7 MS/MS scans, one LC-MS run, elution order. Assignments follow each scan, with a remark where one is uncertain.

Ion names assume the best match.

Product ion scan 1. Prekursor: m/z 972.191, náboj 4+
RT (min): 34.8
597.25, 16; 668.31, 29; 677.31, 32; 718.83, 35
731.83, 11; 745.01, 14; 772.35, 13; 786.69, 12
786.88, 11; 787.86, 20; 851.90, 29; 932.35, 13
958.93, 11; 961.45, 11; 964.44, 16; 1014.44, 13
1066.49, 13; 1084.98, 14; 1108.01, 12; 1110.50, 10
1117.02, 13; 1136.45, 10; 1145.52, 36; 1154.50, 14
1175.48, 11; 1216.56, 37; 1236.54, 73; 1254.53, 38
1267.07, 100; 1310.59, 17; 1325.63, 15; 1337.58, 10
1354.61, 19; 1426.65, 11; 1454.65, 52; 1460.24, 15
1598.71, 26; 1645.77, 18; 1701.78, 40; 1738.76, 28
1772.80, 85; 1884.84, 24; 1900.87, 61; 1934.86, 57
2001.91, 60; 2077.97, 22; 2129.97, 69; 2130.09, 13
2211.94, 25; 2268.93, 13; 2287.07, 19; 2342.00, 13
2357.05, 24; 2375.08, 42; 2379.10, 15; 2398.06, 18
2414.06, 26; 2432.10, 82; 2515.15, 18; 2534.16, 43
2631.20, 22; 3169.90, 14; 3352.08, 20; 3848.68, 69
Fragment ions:
1701.78  y16
1772.80  y17 +A
1900.87  y18 +Q
2001.91  y19 +T
2129.97  y20 +Q
2375.08  y23 +SGT
2432.10  y24 +G
1216.56  y24^2
1267.07  y25^2 +T
1254.53  b11
677.31  b12^2 +V
1454.65  b13 +T
1598.71  b15 +GS
1884.84  b18 +GTQ
2414.06  b24
668.31  y6-NH3
2357.05  y23-H2O
2515.15  y25-H2O
1136.45  b10-NH3
1236.54  b11-H2O
718.83  b13-H2O^2
1738.76  b17-H2O
1426.65  a13
Leading candidate: EQDR[Deamidated]AHQTGETVTGSGTQTQAGATQTVEQDSSHQTGR (35%); alternatively EQ[Deamidated]DRAHQTGETVTGSGTQTQAGATQTVEQDSSHQTGR (25%); alternatively EQDRAHQ[Deamidated]TGETVTGSGTQTQAGATQTVEQDSSHQTGR (25%)
Precursor neutral mass: 3884.735 Da

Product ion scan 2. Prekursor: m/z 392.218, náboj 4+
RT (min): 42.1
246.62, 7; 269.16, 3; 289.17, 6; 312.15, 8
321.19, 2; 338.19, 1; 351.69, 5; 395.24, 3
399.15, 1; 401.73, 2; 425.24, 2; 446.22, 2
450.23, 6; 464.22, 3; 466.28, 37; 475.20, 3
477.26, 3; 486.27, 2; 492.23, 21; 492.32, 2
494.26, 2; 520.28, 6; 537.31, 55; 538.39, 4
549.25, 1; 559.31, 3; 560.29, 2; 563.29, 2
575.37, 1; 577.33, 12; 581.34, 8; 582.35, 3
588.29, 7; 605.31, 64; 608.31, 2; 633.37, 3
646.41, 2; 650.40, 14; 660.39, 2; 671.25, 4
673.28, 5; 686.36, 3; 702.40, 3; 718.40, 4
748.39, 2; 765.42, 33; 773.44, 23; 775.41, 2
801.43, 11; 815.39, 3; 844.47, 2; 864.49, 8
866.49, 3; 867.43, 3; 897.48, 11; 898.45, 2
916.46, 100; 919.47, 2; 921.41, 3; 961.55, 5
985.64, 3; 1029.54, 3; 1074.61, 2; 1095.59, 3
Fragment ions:
466.28  y3 +YKR
537.31  y4 +A
269.16  y4^2
650.40  y5 +I
765.42  y6 +D
864.49  y7 +V
961.55  y8 +P
321.19  y8^3
1074.61  y9 +L
492.23  b4
246.62  b4^2
605.31  b5 +L
351.69  b6^2 +P
801.43  b7 +V
916.46  b8 +D
1029.54  b9 +I
520.28  y4-NH3
633.37  y5-NH3
748.39  y6-NH3
475.20  b4-NH3
588.29  b5-NH3
898.45  b8-H2O
450.23  b8-NH3^2
773.44  a7
312.15  PVD internal
425.24  LPVD internal
Leading candidate: [Glu->pyro-Glu]-ESHRLPVDIAYKR (75%)
Precursor neutral mass: 1564.843 Da

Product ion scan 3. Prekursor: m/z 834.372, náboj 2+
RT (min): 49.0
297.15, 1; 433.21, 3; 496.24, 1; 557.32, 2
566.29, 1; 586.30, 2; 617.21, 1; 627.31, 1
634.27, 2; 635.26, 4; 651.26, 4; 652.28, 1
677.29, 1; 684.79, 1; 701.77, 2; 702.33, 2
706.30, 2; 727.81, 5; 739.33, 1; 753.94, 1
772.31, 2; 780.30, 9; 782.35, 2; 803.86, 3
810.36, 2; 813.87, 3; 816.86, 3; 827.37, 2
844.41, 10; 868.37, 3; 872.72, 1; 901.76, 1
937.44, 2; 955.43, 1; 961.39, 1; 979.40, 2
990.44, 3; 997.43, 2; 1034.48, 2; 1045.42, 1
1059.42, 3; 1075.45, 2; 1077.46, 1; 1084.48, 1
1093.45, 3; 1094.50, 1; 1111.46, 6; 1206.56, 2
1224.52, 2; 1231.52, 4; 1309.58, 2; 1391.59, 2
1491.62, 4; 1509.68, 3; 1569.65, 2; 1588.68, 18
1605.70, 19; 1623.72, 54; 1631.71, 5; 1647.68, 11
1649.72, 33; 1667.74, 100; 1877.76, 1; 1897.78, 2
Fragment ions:
433.21  y3 +EER
634.27  y5 +SN
844.41  y7 +PL
997.43  y8 +E[Cation:Al]
1111.46  y9 +N
1224.52  y10 +L
677.29  y11^2 +E
727.81  y12^2 +T
1034.48  b9
979.40  y8-H2O
1093.45  y9-H2O
297.15  b3-H2O
1667.74  precursor
Leading candidate: NVTELNEPLSNEER + an aluminium ion in place of three protons (+23.958 Da) (site open) (40%)
Precursor neutral mass: 1666.729 Da

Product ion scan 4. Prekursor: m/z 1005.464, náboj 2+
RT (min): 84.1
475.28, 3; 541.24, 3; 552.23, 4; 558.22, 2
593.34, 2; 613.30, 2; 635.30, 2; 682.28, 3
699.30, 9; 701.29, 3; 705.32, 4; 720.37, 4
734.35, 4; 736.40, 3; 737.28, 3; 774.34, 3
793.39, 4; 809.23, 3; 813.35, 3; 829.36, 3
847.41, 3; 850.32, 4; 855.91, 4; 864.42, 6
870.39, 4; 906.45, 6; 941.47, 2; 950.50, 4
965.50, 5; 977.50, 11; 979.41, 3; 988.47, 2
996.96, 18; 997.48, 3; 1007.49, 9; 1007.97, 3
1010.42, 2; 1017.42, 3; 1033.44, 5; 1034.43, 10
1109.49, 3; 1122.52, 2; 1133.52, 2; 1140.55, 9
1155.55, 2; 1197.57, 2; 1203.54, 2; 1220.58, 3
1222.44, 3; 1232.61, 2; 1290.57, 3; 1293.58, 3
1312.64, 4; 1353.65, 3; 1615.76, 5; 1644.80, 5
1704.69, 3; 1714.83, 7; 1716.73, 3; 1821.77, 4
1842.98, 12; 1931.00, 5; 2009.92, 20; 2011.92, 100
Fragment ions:
552.23  y5
699.30  y6 +F
813.35  y7 +N
870.39  y8 +G
1033.44  y9 +Y
1203.54  y11 +GI
1290.57  y12 +S
720.37  b7
864.42  b9 +SG
977.50  b10 +I
1140.55  b11 +Y
1197.57  b12 +G
1714.83  b17
682.28  y6-NH3
996.96  precursor-NH3^2
2009.92  precursor
Leading candidate: IIM[Oxidation]TSSASGIYGNFGQANY (99%)
Modifications: oxidation on M3 | Molecular formula: C88H132N22O30S | Share of listed intensity explained: 29% | Bond coverage: 9 of 18 | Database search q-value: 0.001 | Precursor neutral mass: 2008.913 Da | Order not shown by the fragments: I1-A7, G15-A17, N18-Y19

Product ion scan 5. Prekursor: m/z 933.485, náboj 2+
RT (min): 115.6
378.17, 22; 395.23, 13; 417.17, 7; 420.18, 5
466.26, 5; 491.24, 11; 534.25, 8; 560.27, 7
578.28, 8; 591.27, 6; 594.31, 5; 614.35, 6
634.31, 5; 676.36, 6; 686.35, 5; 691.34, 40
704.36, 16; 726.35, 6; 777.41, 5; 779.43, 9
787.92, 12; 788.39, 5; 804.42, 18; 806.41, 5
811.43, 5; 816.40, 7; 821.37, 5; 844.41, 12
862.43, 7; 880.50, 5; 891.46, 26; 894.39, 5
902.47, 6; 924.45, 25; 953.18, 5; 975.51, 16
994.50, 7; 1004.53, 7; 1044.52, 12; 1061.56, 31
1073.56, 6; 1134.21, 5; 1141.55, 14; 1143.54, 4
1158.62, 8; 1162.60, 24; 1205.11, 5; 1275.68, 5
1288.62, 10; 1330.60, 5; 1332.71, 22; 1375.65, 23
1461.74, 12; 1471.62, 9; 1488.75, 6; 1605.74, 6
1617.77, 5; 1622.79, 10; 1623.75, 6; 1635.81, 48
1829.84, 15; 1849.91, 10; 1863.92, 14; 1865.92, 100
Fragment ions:
634.31  y5
691.34  y6 +G
804.42  y7 +I
891.46  y8 +S
1004.53  y9 +L
1061.56  y10 +G
1162.60  y11 +T
1275.68  y12 +L
1332.71  y13 +G
1461.74  y14 +E
787.92  y15^2 +I
534.25  b4
591.27  b5 +G
704.36  b6 +L
862.43  b8 +TG
975.51  b9 +L
686.35  b6-H2O
844.41  b8-H2O
1044.52  b10-H2O
Leading candidate: TW[Trp->Kynurenin]IEGLTGLSIGPDFQK (85%)
Modifications: oxidation to kynurenine on W2 | Molecular formula: C85H132N20O27 | Share of listed intensity explained: 36% | Bond coverage: 11 of 16 | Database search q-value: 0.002 | Precursor neutral mass: 1864.955 Da | Order not shown by the fragments: T1-W2, P13-K17

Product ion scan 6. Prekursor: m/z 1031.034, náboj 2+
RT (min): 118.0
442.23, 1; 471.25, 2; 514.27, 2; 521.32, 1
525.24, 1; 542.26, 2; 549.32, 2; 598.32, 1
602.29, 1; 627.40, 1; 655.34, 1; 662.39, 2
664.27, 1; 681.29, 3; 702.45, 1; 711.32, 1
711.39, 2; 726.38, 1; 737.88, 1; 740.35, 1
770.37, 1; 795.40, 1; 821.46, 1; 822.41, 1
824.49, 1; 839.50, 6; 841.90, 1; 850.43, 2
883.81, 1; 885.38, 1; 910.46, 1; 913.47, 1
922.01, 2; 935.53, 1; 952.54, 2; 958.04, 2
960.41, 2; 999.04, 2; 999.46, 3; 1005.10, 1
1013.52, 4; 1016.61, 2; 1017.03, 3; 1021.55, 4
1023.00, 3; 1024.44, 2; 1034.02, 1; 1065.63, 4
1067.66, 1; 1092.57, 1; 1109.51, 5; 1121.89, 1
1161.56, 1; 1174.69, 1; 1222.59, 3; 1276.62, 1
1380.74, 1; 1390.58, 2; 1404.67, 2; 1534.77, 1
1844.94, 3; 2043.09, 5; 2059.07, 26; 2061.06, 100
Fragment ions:
681.29  y6
1109.51  y10
1222.59  y11 +L
1534.77  y14 +QAL
910.46  y17^2 +N[Deamidated]GL
655.34  b6
726.38  b7 +A
952.54  b9 +LL
1065.63  b10 +I
821.46  b8-H2O
935.53  b9-NH3
Leading candidate: LQN[Deamidated]GLQALLISDLSNM[Oxidation]EGK (85%)
Modifications: deamidation on N3 and oxidation on M16 | Molecular formula: C87H149N23O32S | Share of listed intensity explained: 10% | Bond coverage: 8 of 18 | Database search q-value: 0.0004 | Precursor neutral mass: 2060.053 Da | Order not shown by the fragments: L1-Q2, N3-L5, S11-L13, S14-K19

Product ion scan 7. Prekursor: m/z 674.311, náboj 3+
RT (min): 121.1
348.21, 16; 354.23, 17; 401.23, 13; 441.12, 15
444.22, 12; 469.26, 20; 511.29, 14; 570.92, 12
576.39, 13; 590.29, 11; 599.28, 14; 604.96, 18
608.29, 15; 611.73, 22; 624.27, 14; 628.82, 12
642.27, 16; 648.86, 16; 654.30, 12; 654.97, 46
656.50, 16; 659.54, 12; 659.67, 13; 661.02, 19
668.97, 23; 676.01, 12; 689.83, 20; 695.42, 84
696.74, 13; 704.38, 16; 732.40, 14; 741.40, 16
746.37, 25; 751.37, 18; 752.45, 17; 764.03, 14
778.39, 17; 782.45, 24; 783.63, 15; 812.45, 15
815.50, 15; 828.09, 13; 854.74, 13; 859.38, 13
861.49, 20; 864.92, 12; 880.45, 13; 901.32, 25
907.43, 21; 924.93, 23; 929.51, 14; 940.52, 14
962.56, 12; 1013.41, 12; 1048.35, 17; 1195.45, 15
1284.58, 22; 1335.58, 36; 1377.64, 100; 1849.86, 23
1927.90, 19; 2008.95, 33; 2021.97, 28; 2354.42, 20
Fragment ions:
695.42  y6
348.21  y6^2
782.45  y7 +S
929.51  y8 +F
924.93  y15^2
Leading candidate: ATENDIYNFFSPLNPVR with an aluminium ion in place of three protons (+23.958 Da); the site is not settled (40%)
Precursor neutral mass: 2019.911 Da

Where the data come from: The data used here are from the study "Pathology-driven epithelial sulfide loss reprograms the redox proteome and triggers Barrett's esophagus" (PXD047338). Sample: Homo sapiens. Recorded for this sample: material: esophageal biopsy. Peptides were produced with trypsin as the protease. Run on timsTOF Pro 2.